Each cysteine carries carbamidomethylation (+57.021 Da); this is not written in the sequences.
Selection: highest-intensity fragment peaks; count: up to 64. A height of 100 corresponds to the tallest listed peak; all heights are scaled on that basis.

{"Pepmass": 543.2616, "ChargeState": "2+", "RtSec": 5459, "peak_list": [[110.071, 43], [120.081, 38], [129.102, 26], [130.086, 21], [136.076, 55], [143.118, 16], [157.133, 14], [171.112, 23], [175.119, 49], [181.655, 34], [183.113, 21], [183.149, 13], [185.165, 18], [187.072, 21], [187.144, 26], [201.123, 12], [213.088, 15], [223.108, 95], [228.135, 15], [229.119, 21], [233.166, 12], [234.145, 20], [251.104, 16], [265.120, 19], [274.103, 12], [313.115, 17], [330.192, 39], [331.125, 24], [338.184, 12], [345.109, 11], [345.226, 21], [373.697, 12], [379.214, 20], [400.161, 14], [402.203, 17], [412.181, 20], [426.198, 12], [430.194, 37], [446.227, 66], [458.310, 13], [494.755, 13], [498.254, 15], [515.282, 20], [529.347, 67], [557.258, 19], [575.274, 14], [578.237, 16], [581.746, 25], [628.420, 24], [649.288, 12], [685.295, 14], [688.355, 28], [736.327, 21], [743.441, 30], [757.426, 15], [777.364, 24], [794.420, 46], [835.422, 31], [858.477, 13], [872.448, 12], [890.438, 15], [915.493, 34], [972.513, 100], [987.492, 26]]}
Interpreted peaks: 234.145: y2+ | 446.227: y4+ | 575.274: y5+ | 688.355: y6+ | 835.422: y7+ | 251.104: b2+ | 129.102: y1-H2O+ | 130.086: y1-NH3+ | 557.258: y5-H2O+ | 223.108: a2+ | 120.081: F immonium | 136.076: Y immonium
ID: SYFLEPDSK
ID confidence: confident
Modifications: none
Error: +0.9 ppm
Explained intensity: 26%
Bond coverage: 5 of 8
Residues whose order the peaks leave open: S1-Y2, P6-D7, S8-K9
Probably co-isolated: LGGDDVALAVR [z=2] - 171.112: b2+ | 175.119: y1+ | 228.135: b3+ | 345.226: y3+ | 458.310: y4+ | 529.347: y5+ | 628.420: y6+ | 743.441: y7+ | 858.477: y8+ | 915.493: y9+ | 972.513: y10+

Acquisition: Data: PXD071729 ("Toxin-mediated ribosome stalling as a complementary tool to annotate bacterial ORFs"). This sample is of Mycobacterium tuberculosis H37Rv origin. Peptides were produced with trypsin as the protease. Acquisition was done on Orbitrap Eclipse.